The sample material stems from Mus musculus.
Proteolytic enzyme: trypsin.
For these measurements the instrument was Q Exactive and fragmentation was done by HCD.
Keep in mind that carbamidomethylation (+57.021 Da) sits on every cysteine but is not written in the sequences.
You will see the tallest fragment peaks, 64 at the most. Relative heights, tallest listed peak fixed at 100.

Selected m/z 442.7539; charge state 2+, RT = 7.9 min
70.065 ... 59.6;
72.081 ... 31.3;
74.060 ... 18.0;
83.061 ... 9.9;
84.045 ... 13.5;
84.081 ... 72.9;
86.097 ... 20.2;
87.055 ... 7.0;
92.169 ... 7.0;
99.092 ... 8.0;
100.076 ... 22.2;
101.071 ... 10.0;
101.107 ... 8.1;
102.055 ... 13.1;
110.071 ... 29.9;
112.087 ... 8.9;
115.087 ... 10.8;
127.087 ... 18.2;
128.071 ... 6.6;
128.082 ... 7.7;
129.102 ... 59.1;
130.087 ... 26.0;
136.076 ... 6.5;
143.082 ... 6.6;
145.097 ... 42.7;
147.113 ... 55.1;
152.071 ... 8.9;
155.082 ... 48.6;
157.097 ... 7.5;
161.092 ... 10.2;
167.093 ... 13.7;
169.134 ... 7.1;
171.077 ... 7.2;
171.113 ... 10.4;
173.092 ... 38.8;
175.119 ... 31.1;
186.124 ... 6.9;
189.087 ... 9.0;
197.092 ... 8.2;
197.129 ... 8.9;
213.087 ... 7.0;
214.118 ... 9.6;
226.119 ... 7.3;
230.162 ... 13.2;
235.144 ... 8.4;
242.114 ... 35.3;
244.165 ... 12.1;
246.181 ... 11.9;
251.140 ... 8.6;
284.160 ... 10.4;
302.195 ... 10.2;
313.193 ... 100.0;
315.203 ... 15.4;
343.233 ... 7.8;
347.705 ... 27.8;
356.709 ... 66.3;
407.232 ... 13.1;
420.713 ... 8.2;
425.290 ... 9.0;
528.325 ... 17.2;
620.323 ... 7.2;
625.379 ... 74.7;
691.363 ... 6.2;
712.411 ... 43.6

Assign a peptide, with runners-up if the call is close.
{"ATSPQRPK": 0.99}

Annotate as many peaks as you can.
| m/z | ion |
|---|---|
| 313.193 | y(5)²⁺ |
| 625.379 | y(5) |
| 84.081 | imm(K-NH3) |
| 356.709 | y(6)²⁺ |
| 70.065 | imm(P) |
| 129.102 | y(1)-H2O |
| 147.113 | y(1) |
| 155.082 | b(2)-H2O |
| 712.411 | y(6) |
| 145.097 | a(2) |
| 173.092 | b(2) |
| 242.114 | b(3)-H2O |
| 347.705 | y(6)-H2O²⁺ |
| 130.087 | y(1)-NH3 |
| 74.060 | imm(T) |
| 528.325 | y(4) |
| 84.045 | imm(Q-NH3) |
| 407.232 | y(7)²⁺ |
| 244.165 | y(2) |
| 161.092 | int TS-CO |
| 101.071 | imm(Q) |
| 189.087 | int TS |
| 112.087 | imm(R-NH3) |
| 101.107 | imm(K) |
| 226.119 | int PQ |
| 171.077 | int TS-H2O |

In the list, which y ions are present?
y1, y2, y4, y5, y6 and y7.